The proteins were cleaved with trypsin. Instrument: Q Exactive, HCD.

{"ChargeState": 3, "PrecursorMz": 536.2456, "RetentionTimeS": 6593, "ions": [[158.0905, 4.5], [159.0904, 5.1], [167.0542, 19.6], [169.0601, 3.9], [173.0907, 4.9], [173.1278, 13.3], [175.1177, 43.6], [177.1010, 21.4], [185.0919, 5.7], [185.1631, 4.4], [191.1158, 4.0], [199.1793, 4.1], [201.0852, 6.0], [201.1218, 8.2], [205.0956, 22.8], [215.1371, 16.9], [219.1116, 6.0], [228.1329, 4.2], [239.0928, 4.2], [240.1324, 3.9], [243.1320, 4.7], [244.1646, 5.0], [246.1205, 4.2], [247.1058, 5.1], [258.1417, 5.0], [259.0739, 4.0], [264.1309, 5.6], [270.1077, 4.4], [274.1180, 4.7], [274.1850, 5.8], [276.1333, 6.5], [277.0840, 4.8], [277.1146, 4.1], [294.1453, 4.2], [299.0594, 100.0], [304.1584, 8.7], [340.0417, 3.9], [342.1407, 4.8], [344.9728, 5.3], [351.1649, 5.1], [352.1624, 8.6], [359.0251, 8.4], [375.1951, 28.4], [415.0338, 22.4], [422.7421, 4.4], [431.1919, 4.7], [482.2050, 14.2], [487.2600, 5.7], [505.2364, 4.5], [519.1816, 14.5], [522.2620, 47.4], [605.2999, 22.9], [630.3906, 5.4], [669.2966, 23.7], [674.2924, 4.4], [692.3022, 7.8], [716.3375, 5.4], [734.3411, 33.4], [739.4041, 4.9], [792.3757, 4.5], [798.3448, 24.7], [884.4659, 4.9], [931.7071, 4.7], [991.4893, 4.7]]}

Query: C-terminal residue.
That is arginine (R).

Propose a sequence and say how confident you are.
{"FGFAEGTVEM[Oxidation]FAER": "99%"}

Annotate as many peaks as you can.
175.12 = y1, 304.16 = y2, 375.20 = y3, 522.26 = y4, 669.30 = y5, 798.34 = y6, 205.10 = b2, 352.16 = b3, 158.09 = y1-NH3, 505.24 = y4-NH3, 605.30 = y5-CH4SO, 734.34 = y6-CH4SO, 692.30 = b7-H2O, 177.10 = a2, 240.13 = internal-GTV-H2O, 258.14 = internal-GTV, 276.13 = internal-GFA

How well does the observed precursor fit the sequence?
Error in ppm: +1.0 (calculated m/z 536.2451).

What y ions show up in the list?
y1, y2, y3, y4, y5 and y6.

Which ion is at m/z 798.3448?
The signal at m/z 798.3448 corresponds to y6, namely the last 6 residues (EMFAER), charge 1+.

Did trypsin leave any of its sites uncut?
Missed cleavages: none.